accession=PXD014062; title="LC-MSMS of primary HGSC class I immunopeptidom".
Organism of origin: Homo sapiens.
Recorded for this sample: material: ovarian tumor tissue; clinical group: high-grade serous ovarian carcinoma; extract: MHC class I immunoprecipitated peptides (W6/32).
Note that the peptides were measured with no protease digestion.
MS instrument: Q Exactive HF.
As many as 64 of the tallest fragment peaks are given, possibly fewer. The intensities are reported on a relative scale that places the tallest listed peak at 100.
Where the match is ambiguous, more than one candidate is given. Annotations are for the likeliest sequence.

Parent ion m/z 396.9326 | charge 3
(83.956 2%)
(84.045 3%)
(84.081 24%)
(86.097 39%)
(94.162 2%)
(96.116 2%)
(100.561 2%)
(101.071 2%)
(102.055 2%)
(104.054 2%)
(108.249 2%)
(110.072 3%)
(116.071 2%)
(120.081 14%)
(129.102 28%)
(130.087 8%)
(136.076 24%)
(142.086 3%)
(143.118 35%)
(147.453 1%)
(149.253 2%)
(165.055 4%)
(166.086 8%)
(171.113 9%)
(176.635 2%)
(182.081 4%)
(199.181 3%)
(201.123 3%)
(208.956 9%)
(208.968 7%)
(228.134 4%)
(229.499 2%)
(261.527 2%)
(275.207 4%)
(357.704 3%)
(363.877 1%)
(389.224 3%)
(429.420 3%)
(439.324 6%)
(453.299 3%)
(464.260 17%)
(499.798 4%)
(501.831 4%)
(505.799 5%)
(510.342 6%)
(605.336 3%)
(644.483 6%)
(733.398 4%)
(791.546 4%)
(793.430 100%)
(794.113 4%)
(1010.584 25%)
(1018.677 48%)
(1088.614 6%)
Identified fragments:
275.207  y2+
644.483  y5+
791.546  y6+
453.299  y7++
1018.677  y8+
171.113  b2+
129.102  y1-H2O+
130.087  y1-NH3+
143.118  a2+
84.081  immonium K-NH3
86.097  immonium L/I
120.081  immonium F
Assignment: AVLNFKLKKK
P(correct): 99%
Mods: none; Molecular formula: C57H101N15O12; Theoretical neutral mass: 1187.7754 Da; Precursor error: +0.5 ppm; Backbone bonds with an ion: 5 of 9; Stretches of unproven order: A1-V2, K6-K8